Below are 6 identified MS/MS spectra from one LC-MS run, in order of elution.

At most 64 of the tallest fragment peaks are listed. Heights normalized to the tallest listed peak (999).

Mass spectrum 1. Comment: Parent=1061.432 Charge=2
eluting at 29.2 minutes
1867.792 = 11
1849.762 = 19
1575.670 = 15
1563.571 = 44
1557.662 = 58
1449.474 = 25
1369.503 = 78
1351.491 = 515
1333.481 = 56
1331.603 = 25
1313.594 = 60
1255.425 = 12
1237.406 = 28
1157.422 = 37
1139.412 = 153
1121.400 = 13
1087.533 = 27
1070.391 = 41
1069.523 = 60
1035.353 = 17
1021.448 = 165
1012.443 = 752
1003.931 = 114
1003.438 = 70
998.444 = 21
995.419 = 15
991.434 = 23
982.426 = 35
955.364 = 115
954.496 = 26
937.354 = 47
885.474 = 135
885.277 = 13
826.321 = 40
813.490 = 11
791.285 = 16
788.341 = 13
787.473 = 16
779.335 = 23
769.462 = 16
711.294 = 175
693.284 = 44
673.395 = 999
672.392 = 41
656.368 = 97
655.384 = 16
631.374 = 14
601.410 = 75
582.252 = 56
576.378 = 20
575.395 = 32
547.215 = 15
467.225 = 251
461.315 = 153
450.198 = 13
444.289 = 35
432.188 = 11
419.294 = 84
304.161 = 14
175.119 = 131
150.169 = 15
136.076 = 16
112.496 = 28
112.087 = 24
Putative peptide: (tmtpro)-RPDPDS(ph)DEDEDYER, high
Modifications: a TMTpro tag on the N-terminus and phosphorylation on S6
Backbone bonds with an ion: 11 of 13
Species: Homo sapiens
Precursor neutral mass: 2120.849 Da
Identified fragments:
ion	m/z
imm. R-NH3	112.09
imm. Y	136.08
y_1	175.12
y_2	304.16
y_3-NH3	450.20
b_1	461.32
y_3	467.23
y_4	582.25
b_3-H2O	655.38
b_3-NH3	656.37
b_3	673.40
y_5-H2O	693.28
y_5	711.29
b_11-H3PO4++	779.34
y_6	826.32
b_5	885.47
y_7-H2O	937.35
b_6-H3PO4	954.50
y_7	955.36
precursor-H3PO4++	1012.44
b_7-H3PO4	1069.52
y_8	1070.39
y_9-H3PO4	1139.41
b_9-H3PO4	1313.59
y_11-H3PO4	1351.49
y_11	1449.47
b_11-H3PO4	1557.66
y_13-H3PO4	1563.57
b_13-H3PO4	1849.76

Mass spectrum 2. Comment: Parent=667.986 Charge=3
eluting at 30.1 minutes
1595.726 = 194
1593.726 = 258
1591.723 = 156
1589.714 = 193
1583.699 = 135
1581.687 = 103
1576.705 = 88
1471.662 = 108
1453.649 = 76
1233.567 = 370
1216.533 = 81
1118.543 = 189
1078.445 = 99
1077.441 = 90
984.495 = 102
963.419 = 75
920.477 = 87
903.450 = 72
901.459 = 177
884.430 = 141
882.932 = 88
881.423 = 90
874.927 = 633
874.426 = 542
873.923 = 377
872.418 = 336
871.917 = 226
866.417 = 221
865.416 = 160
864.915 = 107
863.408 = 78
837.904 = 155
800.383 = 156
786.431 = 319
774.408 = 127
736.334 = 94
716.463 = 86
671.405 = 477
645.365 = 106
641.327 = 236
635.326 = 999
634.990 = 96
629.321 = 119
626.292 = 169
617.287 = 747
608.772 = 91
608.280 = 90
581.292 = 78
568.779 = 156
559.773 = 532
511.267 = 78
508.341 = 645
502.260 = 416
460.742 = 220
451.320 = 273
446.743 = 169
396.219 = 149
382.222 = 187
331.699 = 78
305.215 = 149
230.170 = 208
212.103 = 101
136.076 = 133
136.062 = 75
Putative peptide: (tmtpro)-RSNEET(ph)DDYGK(tmtpro), high
Modifications: a TMTpro tag on the N-terminus, phosphorylation on T6 and a TMTpro tag on K11
Backbone bonds with an ion: 8 of 10
Species: Homo sapiens
Precursor neutral mass: 2000.936 Da
Identified fragments:
ion	m/z
imm. Y	136.08
intact tag	305.22
b_3++	331.70
b_4++	396.22
y_1	451.32
b_5++	460.74
b_6-H3PO4++	502.26
y_2	508.34
b_7-H3PO4++	559.77
b_8-H3PO4++	617.29
precursor-H3PO4+++	635.33
b_3-NH3	645.37
y_3	671.41
b_4-NH3	774.41
y_4	786.43
y_5-NH3	884.43
y_5	901.46
b_5-NH3	903.45
b_5	920.48
y_6-H3PO4	984.50
b_7-H3PO4	1118.54
b_8-H3PO4	1233.57
b_10-H3PO4	1453.65

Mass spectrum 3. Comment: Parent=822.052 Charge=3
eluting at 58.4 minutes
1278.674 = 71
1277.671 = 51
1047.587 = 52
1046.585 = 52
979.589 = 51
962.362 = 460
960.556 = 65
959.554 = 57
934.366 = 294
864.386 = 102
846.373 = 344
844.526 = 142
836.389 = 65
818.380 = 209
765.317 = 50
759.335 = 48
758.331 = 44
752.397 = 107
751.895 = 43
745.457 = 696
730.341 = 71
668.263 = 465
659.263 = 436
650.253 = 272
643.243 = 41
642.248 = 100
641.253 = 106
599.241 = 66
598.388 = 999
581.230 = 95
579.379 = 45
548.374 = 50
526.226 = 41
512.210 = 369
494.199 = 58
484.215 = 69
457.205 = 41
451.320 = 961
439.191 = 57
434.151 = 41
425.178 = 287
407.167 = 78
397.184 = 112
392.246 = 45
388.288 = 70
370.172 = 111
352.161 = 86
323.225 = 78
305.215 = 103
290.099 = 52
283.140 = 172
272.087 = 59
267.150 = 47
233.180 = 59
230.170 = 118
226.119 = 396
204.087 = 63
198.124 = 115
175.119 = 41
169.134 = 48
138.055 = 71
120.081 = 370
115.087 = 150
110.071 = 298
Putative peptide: (ac)-ASSHSSS(ph)PVPQGSSSDVFFK(tmtpro), fairly high
Modifications: acetylation on the N-terminus, phosphorylation on S7 and a TMTpro tag on K20
Backbone bonds with an ion: 11 of 19
Species: Homo sapiens
Precursor neutral mass: 2463.134 Da
Identified fragments:
ion	m/z
imm. H	110.07
imm. F	120.08
internal PQ-CO	198.12
b_4-H2O++	204.09
internal PQ	226.12
internal SSD-H2O	272.09
internal PQG	283.14
internal SSD	290.10
intact tag	305.22
internal PQGS	370.17
a_4	397.18
b_4-H2O	407.17
b_4	425.18
y_1	451.32
internal PQGSS	457.21
a_5	484.22
b_5-H2O	494.20
b_5	512.21
b_6-H2O	581.23
y_2	598.39
b_6	599.24
b_7-H3PO4	668.26
y_3	745.46
y_11++	751.90
b_8-H3PO4	765.32
y_4	844.53
b_9-H3PO4	864.39
a_9	934.37
y_5	959.55
y_5 13C	960.56
b_9	962.36
y_6	1046.59
y_6 13C	1047.59
y_9	1277.67
y_9 13C	1278.67

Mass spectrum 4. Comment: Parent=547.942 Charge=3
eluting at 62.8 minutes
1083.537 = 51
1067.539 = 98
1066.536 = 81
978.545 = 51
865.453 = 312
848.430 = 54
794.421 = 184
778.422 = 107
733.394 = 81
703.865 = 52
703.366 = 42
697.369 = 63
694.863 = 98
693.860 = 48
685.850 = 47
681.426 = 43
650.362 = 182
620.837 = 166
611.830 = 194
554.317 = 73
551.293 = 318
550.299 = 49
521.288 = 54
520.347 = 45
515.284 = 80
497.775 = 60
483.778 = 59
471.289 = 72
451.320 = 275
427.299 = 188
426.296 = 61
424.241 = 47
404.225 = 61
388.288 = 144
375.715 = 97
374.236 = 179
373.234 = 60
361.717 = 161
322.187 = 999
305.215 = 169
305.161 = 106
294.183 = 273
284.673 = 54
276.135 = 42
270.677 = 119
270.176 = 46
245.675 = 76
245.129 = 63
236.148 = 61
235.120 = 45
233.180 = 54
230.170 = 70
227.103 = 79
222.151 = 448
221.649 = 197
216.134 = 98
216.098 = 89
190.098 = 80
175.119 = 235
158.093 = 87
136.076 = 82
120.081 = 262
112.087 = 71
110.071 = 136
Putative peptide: (tmtpro)-RGS(ph)YPFIDFR, high
Modifications: a TMTpro tag on the N-terminus and phosphorylation on S3
Backbone bonds with an ion: 5 of 9
Species: Homo sapiens
Precursor neutral mass: 1640.804 Da
Identified fragments:
ion	m/z
imm. R-NH3	112.09
imm. F	120.08
imm. Y	136.08
y_1-NH3	158.09
y_1	175.12
b_3-H3PO4++	294.18
y_2-NH3	305.16
intact tag	305.22
y_2	322.19
b_4-H3PO4++	375.72
b_5-H3PO4++	424.24
b_6-H3PO4++	497.78
precursor-H3PO4+++	515.28
y_4	550.30
b_7-H3PO4++	554.32
b_8-H3PO4++	611.83
y_5	697.37
y_6	794.42
y_9-H3PO4	1083.54

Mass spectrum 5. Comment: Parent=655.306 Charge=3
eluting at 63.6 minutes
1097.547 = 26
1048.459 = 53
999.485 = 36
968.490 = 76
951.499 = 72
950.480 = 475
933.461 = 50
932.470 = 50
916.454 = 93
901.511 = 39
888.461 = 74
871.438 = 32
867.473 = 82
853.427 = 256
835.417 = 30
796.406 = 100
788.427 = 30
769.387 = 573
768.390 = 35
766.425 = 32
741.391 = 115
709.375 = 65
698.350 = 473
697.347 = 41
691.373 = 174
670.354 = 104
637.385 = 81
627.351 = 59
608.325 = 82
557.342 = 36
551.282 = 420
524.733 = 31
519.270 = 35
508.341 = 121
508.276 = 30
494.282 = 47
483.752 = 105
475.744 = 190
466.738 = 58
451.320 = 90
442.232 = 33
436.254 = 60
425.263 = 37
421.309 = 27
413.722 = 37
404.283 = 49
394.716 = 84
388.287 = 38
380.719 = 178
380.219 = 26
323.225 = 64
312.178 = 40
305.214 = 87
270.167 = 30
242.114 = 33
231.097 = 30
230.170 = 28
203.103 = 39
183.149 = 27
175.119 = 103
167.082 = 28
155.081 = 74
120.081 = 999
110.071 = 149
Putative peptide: (tmtpro)-MDFAFPGSTNS(ph)LHR, high
Modifications: a TMTpro tag on the N-terminus and phosphorylation on S11
Backbone bonds with an ion: 8 of 13
Species: Homo sapiens
Precursor neutral mass: 1962.896 Da
Identified fragments:
ion	m/z
imm. H	110.07
imm. F	120.08
internal PG	155.08
y_1	175.12
internal PGS	242.11
intact tag	305.21
y_2	312.18
y_3	425.26
b_1	436.25
y_9-H3PO4++	475.74
y_4-H3PO4	494.28
y_9++	524.73
b_2	551.28
y_5-H3PO4	608.33
a_3	670.35
b_3	698.35
y_6-H3PO4	709.38
a_4	741.39
b_4	769.39
y_7-H3PO4	796.41
y_8-H3PO4	853.43
a_5	888.46
b_5	916.45
y_9-H3PO4	950.48
y_9	1048.46
y_10-H3PO4	1097.55

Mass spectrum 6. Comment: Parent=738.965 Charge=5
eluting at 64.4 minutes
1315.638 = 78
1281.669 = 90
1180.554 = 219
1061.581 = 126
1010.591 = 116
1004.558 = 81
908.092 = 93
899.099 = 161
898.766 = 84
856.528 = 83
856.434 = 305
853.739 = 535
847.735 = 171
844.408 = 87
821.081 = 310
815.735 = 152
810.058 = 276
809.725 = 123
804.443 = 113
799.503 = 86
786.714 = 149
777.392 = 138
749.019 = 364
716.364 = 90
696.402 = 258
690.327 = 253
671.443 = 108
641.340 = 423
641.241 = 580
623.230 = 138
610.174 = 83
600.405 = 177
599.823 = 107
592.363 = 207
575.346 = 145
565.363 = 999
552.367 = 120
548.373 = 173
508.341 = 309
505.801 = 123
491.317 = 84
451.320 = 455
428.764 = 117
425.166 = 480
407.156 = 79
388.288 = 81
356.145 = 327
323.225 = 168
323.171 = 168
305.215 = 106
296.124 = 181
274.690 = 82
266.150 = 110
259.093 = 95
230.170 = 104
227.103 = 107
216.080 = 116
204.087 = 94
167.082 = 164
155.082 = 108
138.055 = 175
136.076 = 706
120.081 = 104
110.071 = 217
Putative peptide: (tmtpro)-SVTPDSLGHT(ph)PPARGEEELSNYIC(cam)MGGK(tmtpro), high
Modifications: a TMTpro tag on the N-terminus, phosphorylation on T10, carbamidomethylation on C24 and a TMTpro tag on K28
Backbone bonds with an ion: 16 of 27
Species: Homo sapiens
Precursor neutral mass: 3689.789 Da
Identified fragments:
ion	m/z
imm. H	110.07
imm. Y	136.08
internal EE	259.09
internal PPA	266.15
intact tag	305.22
y_1	451.32
b_2	491.32
y_2	508.34
y_3	565.36
b_3	592.36
b_9++	599.82
b_10-H3PO4++	641.34
b_10++	690.33
y_4	696.40
b_18+++	749.02
b_19+++	786.71
b_5	804.44
y_12-NH3++	844.41
b_21+++	853.74
y_5	856.43
b_22+++	908.09
b_7	1004.56
b_8	1061.58
b_10-H3PO4	1281.67
y_9-H2O	1315.64

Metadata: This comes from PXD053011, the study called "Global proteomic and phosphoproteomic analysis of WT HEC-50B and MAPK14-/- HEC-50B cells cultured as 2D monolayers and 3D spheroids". The material is from Homo sapiens. Recorded for this sample: strain: HEC-50B; material: cells; time: 12 days culture; extract: phosphopeptides (Fe-NTA enrichment); mixed conditions: wild type and MAPK14 knockout, 2D monolayer and 3D spheroid; fraction: 1. Peptides were produced with trypsin as the protease. The fragmentation method was HCD, and the measurements were made on Orbitrap Exploris 480.